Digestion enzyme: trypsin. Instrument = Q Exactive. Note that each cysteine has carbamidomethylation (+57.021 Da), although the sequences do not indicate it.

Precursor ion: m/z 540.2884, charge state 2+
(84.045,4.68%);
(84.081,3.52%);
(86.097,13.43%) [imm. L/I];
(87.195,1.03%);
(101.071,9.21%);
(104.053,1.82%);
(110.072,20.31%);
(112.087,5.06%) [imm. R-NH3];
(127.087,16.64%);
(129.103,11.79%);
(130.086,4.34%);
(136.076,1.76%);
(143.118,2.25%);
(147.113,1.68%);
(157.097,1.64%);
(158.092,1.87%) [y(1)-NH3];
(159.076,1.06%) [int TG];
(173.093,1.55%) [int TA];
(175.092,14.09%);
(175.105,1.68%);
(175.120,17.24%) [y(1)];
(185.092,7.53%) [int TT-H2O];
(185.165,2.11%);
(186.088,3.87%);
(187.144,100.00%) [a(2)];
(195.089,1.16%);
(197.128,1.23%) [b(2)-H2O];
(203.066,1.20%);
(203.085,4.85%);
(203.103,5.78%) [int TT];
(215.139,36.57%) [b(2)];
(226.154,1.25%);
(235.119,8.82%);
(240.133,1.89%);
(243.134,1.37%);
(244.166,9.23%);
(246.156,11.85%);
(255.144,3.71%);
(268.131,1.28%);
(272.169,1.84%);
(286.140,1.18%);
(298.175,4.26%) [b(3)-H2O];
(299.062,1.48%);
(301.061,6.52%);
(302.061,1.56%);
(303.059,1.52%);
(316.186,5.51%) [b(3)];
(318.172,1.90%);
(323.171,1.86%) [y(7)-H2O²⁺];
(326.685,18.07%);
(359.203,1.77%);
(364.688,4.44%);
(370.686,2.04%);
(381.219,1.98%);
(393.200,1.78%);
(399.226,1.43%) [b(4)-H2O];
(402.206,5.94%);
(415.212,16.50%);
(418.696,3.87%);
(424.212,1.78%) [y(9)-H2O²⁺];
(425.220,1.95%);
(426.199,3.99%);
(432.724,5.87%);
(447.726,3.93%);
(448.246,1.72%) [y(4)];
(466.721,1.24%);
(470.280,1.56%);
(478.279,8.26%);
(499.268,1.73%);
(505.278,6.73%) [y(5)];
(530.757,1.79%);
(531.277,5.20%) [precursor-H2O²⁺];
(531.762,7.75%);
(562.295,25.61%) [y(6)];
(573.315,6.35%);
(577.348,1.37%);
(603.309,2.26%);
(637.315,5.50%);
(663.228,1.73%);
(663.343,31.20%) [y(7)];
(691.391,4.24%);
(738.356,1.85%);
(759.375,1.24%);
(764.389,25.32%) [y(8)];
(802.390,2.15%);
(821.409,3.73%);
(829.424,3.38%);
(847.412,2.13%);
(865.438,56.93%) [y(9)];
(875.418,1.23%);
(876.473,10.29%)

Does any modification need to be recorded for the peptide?
None to report.

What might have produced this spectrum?
1. TLTTTGGTATR (firm, 99%)
Looks chimeric with: AMGQNVPHPK (2+, m/z 539.78): 147.113 -> y(1) | 203.085 -> b(2) | 244.166 -> y(2) | 478.279 -> y(4) | 577.348 -> y(5) | 691.391 -> y(6) | 876.473 -> y(8)